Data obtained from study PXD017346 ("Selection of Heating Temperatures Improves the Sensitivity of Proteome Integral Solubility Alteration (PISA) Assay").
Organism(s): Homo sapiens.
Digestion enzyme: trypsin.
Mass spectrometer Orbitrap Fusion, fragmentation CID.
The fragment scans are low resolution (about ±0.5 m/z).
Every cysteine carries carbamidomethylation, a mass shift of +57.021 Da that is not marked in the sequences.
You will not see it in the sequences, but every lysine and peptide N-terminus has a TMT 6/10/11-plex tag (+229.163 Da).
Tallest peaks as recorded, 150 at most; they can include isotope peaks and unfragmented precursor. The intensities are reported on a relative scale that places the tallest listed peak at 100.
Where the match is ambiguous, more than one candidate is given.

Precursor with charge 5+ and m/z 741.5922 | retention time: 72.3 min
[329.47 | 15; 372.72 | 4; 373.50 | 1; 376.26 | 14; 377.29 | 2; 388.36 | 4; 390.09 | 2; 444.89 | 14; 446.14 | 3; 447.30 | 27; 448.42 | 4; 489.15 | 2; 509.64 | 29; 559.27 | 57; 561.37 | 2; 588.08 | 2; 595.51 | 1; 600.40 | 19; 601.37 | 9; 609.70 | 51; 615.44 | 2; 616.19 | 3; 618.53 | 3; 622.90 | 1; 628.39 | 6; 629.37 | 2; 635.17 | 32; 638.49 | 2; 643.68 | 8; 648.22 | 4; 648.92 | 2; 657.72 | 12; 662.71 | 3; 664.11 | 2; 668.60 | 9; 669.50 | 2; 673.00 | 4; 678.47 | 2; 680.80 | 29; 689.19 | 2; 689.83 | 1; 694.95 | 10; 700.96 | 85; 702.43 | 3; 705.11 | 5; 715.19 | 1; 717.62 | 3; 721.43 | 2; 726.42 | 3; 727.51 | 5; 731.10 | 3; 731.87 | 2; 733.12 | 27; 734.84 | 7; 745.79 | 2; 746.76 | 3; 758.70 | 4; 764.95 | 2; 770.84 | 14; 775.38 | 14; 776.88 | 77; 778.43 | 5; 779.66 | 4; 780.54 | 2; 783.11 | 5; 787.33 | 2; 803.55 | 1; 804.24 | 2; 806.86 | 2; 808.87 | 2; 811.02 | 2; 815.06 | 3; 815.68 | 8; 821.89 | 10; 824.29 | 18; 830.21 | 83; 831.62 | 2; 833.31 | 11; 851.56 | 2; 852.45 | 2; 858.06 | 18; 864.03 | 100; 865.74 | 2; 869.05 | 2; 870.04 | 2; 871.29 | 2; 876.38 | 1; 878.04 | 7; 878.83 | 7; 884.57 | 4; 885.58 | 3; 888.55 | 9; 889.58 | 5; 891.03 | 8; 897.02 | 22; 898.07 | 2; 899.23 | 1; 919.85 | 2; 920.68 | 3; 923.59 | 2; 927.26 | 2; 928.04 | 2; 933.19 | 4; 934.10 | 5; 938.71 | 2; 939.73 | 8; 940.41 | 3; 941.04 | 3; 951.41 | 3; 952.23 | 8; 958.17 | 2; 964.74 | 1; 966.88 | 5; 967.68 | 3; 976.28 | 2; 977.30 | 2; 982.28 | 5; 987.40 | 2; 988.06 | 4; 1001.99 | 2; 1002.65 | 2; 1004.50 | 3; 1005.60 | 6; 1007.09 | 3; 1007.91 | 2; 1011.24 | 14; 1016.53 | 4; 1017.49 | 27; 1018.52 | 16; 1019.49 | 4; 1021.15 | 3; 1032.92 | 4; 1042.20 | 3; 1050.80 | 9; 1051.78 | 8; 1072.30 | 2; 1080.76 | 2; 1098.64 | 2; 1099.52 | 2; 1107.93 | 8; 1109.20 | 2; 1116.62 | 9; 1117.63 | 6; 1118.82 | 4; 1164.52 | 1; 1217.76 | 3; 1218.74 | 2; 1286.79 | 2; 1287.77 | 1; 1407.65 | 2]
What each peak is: y_16^3+ at 700.96, y_19^3+ at 830.21, y_18^3+ at 776.88, y_2 at 447.30, b_7 at 1017.49, b_7 isotope at 1018.52, y_4^2+ at 329.47, b_5 at 775.38, y_1 at 376.26, b_6^2+ at 444.89, y_16^2+ at 1050.80, b_6 at 888.55, b_8 at 1116.62, y_15^3+ at 668.60, y_17^2+ at 1107.93, b_8 isotope at 1117.63, b_4 at 628.39, b_6 isotope at 889.58, y_2 isotope at 448.42, b_9 at 1217.76, y_7 at 1004.50, b_4 isotope at 629.37, y_1 isotope at 377.29, b_9 isotope at 1218.74
Leading candidate: LVGEFLEVTCINPTFICDHPQIM[+15.9949]SPLAK
Confidence: secure, 99%
Modified residues: oxidation on M23
Mass error: +0.5 ppm
From protein: Lysine--tRNA ligase (KARS1, Q15046)
Species: Homo sapiens
Measured neutral mass: 3702.925 Da
Order taken from the database: L1-E4, T14-Q21, I22-S24, P25-L26